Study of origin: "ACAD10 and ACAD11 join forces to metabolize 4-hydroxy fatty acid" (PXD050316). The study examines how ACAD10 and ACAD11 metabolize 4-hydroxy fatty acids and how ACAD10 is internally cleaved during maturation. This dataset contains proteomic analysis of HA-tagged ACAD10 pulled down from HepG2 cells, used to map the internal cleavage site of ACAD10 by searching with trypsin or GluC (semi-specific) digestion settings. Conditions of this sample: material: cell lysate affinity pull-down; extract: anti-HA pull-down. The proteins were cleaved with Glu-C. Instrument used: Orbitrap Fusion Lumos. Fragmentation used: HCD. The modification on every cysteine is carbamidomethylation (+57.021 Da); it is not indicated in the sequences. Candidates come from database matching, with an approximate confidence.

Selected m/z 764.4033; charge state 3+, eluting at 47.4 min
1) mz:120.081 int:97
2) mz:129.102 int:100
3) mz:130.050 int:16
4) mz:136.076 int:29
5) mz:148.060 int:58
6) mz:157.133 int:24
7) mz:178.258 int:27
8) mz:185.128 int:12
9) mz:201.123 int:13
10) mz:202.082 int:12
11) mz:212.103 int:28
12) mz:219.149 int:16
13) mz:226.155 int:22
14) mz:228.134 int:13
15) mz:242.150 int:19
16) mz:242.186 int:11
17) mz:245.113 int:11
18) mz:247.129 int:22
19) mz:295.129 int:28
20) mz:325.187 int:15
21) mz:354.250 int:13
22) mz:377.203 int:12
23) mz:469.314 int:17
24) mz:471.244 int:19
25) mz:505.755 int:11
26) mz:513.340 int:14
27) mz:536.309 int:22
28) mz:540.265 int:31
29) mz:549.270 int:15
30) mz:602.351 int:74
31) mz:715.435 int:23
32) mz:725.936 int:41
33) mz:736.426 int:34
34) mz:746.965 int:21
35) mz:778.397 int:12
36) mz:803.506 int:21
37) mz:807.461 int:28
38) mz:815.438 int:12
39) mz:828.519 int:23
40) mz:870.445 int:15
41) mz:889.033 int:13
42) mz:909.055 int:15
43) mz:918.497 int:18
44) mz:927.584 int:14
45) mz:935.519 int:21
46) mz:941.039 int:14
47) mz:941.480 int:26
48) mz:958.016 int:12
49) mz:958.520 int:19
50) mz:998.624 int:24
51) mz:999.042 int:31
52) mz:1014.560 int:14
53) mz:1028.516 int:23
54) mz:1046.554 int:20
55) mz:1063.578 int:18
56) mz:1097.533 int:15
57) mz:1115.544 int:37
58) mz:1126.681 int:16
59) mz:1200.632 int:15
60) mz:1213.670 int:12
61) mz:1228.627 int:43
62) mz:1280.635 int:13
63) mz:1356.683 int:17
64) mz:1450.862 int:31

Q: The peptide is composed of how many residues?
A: Number of residues: 21.

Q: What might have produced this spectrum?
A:
* TGENIRQAASSLQQASLKLFE (almost certain, 99%)

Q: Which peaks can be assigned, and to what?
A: 148.060 y1, 295.129 y2, 536.309 y4, 736.426 y6, 807.461 y7, 935.519 y8, 1063.578 y9, 870.445 b8, 941.480 b9, 471.244 b9++, 1028.516 b10, 1115.544 b11, 1228.627 b12, 1356.683 b13, 778.397 b15++, 999.042 b19++, 130.050 y1-H2O, 918.497 y8-NH3, 1046.554 y9-NH3, 505.755 b10-H2O++, 1097.533 b11-H2O, 549.270 b11-H2O++, 1200.632 a12, 201.123 SL internal, 228.134 NI internal, 242.150 LQ internal, 242.186 LK internal, 120.081 imm. F

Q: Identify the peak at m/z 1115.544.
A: Assignment for m/z 1115.544: b11, i.e. the first 11 residues (TGENIRQAASS), charge 1+.

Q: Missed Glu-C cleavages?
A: 1, located after E3.